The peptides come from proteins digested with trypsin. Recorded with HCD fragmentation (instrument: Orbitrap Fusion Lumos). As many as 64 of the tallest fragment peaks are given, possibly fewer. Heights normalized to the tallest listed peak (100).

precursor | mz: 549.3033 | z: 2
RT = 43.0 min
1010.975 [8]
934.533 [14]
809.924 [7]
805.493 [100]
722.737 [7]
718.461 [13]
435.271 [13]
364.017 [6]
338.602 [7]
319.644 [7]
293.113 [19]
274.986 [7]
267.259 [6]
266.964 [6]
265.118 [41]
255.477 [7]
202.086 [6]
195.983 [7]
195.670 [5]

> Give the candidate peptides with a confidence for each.
YESGLIIFR
Certainty: near certain, 99%

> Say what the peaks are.
a2 265.118
b2 293.113
y3 435.271
y6 718.461
y7 805.493
y8 934.533